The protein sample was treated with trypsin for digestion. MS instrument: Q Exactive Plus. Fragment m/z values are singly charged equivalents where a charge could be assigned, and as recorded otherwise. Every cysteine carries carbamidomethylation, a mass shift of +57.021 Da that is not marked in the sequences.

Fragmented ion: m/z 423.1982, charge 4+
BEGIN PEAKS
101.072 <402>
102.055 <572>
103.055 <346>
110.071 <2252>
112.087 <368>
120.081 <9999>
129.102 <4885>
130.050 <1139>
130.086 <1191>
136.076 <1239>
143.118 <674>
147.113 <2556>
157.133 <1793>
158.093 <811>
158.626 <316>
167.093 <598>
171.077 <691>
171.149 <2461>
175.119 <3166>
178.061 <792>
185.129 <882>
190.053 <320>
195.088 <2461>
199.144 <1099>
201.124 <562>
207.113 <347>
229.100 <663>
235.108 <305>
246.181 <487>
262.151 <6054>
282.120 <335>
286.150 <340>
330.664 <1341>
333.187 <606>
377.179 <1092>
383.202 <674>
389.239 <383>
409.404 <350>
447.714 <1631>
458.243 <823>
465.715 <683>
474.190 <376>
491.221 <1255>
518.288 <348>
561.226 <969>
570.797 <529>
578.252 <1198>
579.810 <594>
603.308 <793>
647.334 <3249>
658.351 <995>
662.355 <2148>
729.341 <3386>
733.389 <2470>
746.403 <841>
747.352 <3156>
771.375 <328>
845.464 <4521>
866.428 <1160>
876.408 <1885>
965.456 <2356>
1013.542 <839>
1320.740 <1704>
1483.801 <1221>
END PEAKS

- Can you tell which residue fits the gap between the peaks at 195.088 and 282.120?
  A residue mass of 87.032, that of serine (S), matches the observed gap of 87.032.

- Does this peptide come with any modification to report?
  No, none to report.

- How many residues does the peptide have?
  16 residues.

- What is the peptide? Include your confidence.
  GHSAAVHSFAFSNDSR
Probability: 0.99

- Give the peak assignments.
  Imm-H 110.071, Imm-R-17 112.087, Imm-F 120.081, y1-17 158.093, a2 167.093, y1 175.119, b2 195.088, internal-SF-28 207.113, internal-SF 235.108, y2 262.151, b3 282.120, b7^2+ 330.664, y3 377.179, b9^2+ 447.714, y4-17 474.190, y4 491.221, y5-17 561.226, y5 578.252, b8-18 729.341, b8 747.352, b9-18 876.408, b10 965.456

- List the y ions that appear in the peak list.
  y1, y2, y3, y4 and y5.